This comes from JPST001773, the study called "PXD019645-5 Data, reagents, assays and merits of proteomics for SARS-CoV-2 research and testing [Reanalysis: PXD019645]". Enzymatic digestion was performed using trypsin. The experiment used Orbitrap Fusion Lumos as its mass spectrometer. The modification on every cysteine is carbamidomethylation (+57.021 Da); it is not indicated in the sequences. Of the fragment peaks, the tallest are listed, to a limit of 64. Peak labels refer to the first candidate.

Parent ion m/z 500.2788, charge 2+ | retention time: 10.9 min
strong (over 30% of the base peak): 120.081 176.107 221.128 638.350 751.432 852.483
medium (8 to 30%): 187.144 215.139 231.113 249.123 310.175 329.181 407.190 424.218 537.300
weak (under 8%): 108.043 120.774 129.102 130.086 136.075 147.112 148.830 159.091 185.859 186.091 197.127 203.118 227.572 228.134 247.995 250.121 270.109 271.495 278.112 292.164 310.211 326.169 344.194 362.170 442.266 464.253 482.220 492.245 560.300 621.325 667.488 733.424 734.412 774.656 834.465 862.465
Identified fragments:
- 147.11: y1 +K
- 310.18: y2 +Y
- 424.22: y3 +N
- 537.30: y4 +L
- 638.35: y5 +T
- 751.43: y6 +I
- 852.48: y7 +T
- 249.12: b2 +FT
- 129.10: y1-H2O
- 130.09: y1-NH3
- 292.16: y2-H2O
- 407.19: y3-NH3
- 621.33: y5-NH3
- 733.42: y6-H2O
- 734.41: y6-NH3
- 834.47: y7-H2O
- 231.11: b2-H2O
- 344.19: b3-H2O
- 221.13: a2
- 187.14: TI-CO internal
- 197.13: TI-H2O internal
- 215.14: TI internal
- 228.13: LN internal
- 278.11: NY internal
- 329.18: TLN internal
- 442.27: ITLN internal
- 492.25: TLNY internal
- 120.08: imm F
- 136.08: imm Y
First choice: FTITLNYK (confidence 99%)
Precursor mass error: -0.6 ppm
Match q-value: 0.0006
Neutral mass: 998.543 Da